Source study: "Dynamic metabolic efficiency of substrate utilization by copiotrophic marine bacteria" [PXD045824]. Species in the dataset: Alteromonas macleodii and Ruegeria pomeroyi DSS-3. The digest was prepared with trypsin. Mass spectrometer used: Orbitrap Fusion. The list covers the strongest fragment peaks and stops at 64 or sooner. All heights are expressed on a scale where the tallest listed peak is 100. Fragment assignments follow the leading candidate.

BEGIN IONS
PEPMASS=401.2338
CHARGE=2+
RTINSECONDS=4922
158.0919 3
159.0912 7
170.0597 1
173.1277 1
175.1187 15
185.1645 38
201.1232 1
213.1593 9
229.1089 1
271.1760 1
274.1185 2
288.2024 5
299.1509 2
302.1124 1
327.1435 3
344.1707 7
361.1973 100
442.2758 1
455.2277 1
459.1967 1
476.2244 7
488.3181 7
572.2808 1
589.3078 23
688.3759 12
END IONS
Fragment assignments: 185.1645 a2+; 589.3078 y5+; 175.1187 y1+; 688.3759 y6+; 213.1593 b2+; 476.2244 y4+; 158.0919 y1-NH3+; 302.1124 int(M(ox)GP); 459.1967 y4-NH3+; 572.2808 y5-NH3+
Candidates, best first:
* LVLM(ox)GPR	high
Theoretical neutral mass: 800.4578 Da
Error: -6.0 ppm
Share of listed intensity explained: 44%
Bonds covered: 4 of 6
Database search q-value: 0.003
Protein: 3-methylmercaptopropionyl-CoA ligase (dmdB, Q5LRT0)
Position in protein: 138-144
Order taken from the database: M4-P6